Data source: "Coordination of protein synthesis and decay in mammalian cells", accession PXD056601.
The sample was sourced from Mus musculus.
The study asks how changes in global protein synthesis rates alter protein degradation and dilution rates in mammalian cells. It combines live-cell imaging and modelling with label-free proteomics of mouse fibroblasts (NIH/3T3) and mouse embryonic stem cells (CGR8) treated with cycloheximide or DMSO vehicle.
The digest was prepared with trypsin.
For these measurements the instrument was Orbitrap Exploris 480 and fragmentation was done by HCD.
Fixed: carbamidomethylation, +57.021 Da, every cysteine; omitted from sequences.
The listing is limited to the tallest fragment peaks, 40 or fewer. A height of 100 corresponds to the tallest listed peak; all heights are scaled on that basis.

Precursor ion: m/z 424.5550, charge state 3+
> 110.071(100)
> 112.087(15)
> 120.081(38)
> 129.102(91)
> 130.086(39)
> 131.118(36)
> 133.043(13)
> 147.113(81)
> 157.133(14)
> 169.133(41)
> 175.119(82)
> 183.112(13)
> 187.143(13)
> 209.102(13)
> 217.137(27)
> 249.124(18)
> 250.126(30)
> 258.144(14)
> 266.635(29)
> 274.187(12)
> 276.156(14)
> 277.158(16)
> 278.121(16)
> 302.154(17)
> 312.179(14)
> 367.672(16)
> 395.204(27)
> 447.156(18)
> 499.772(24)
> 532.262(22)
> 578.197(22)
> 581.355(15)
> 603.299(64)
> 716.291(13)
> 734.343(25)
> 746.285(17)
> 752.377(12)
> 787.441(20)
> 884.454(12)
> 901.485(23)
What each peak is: 175.119 = y1 +R, 787.441 = y6, 901.485 = y7 +N, 499.772 = y8++ +P, 884.454 = y7-NH3, 112.087 = imm. R-NH3, 133.043 = imm. C(cam)
ID: LCPNNQEIKR, 0.90
PTMs: only the fixed ones; Mass error: -1.6 ppm; Matched intensity: 17%; Bond coverage: 4 of 9